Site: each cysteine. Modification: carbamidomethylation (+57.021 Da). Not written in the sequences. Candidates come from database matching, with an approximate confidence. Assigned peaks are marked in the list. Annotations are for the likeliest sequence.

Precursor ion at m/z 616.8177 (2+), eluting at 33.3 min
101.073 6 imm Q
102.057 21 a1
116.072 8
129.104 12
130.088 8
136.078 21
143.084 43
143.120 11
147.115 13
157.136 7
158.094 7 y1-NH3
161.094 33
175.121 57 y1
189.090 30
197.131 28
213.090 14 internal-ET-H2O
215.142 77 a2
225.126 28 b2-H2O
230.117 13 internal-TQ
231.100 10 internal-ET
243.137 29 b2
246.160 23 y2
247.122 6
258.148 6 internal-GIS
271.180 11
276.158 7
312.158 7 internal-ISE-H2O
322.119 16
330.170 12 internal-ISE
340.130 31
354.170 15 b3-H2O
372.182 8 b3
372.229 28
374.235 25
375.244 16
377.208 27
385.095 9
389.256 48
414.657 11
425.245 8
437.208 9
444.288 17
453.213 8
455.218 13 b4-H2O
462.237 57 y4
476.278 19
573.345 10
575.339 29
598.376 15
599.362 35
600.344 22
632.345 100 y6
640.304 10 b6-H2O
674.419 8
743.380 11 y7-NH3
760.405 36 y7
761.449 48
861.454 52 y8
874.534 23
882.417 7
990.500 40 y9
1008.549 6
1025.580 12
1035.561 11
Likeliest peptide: ELETQGISEAR
Confidence: 0.99
Not ruled out: none close
Modified residues: none
Monoisotopic mass: 1231.6044 Da
Mass error: +13.3 ppm
Bond coverage: 7 of 10
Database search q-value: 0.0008
Residues whose order the peaks leave open: E1-L2, G6-I7, S8-E9

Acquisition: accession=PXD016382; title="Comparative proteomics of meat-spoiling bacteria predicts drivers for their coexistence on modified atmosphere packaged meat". Sample details: material: bacterial cells; medium: meat simulation medium; time: exponential growth phase. Proteolytic enzyme: trypsin. Fragment spectra were generated by HCD and measured on Q Exactive HF-X.